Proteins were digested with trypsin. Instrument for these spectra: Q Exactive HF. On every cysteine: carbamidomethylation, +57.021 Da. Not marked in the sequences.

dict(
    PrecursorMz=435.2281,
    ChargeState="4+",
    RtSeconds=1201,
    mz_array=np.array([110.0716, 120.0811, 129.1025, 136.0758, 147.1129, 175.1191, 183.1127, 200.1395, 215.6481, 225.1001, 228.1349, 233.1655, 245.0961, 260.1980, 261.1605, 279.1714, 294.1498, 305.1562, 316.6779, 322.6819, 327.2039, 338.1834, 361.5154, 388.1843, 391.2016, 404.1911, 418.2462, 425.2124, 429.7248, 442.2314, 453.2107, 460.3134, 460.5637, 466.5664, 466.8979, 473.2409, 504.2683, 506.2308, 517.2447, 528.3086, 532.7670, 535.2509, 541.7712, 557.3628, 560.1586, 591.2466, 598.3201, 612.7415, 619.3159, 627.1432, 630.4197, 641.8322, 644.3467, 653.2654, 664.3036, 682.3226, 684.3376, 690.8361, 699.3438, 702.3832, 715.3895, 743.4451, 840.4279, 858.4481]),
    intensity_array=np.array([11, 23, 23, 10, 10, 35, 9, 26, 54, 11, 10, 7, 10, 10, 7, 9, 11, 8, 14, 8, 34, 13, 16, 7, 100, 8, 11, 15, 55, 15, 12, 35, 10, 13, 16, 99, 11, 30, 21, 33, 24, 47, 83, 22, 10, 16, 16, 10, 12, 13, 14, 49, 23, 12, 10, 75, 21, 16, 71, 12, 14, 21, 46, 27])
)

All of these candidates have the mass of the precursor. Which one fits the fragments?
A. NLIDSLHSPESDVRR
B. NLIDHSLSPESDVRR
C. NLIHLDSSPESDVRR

A, NLIDSLHSPESDVRR. Series b and y, matched ions: 14 for A, 11 for B and 10 for C.

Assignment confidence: 99%
Labelled peaks:
mz,ion
473.2409,y8++
541.7712,y9++
699.3438,y12++
429.7248,y7++
215.6481,y3++
641.8322,y11++
840.4279,y7-H2O
175.1191,y1
858.4481,y7
200.1395,a2
532.7670,y9-H2O++
684.3376,internal PESDVR
361.5154,y9+++
690.8361,y12-NH3++
466.8979,y12+++ 13C
598.3201,y10++
425.2124,internal SLHS
316.6779,y5++
466.5664,y12+++
338.1834,internal SLH
453.2107,internal DSLH
225.1001,internal HS
110.0716,immonium H
504.2683,y13+++
228.1349,b2